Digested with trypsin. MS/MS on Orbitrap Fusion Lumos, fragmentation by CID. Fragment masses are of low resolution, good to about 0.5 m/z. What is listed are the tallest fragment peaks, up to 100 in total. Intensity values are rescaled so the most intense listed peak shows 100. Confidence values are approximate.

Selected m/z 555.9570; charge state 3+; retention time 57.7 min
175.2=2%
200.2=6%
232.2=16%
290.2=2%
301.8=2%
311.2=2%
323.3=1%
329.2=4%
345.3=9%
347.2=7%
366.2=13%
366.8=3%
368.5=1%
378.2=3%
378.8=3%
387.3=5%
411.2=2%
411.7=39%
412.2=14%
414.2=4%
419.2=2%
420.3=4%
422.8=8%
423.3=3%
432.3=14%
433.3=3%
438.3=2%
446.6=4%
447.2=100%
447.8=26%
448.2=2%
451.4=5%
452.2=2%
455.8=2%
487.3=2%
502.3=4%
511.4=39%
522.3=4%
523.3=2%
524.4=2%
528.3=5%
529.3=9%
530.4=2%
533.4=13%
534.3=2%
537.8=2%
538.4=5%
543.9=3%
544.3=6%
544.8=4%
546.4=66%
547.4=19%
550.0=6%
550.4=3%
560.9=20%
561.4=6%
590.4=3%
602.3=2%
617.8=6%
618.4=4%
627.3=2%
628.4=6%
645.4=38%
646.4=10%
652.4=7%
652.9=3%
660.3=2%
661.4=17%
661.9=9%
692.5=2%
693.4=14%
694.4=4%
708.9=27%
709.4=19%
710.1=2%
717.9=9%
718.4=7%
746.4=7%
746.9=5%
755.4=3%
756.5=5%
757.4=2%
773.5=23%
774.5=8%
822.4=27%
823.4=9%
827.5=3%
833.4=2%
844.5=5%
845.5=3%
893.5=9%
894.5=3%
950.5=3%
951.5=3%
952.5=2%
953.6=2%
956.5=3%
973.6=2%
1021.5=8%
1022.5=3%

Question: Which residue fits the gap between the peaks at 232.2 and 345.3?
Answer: Gap: 113.1 | Match: leucine or isoleucine (L/I) | Residue mass: 113.1

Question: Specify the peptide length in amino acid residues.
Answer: 12 residues.

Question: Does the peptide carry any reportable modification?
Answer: Yes, modified as follows: a TMTpro tag on the N-terminus and carbamidomethylation on C3.

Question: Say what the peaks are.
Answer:
175.2 → y1+ +R
232.2 → y2+ +G
345.3 → y3+ +L
432.3 → y4+ +S
546.4 → y5+ +N
645.4 → y6+ +V
773.5 → y7+ +Q
387.3 → y7++
844.5 → y8+ +A
422.8 → y8++
973.6 → y9+ +E
420.3 → b1+ +[TMTpro]-D
533.4 → b2+ +I
693.4 → b3+ +C[Carbamidomethyl]
822.4 → b4+ +E
411.7 → b4++
893.5 → b5+ +A
447.2 → b5++
1021.5 → b6+ +Q
511.4 → b6++
560.9 → b7++ +V
661.4 → b9++ +NS
717.9 → b10++ +L
746.4 → b11++ +G
528.3 → y5-H2O+
529.3 → y5-NH3+
708.9 → b10-H2O++
433.3 → y4+ M+1
530.4 → y5-NH3+ M+1
534.3 → b2+ M+1
547.4 → y5+ M+1
646.4 → y6+ M+1
694.4 → b3+ M+1
774.5 → y7+ M+1
823.4 → b4+ M+1
845.5 → y8+ M+1
894.5 → b5+ M+1
1022.5 → b6+ M+1

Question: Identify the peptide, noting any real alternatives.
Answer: [TMTpro]-DIC[Carbamidomethyl]EAQVNSLGR (99%)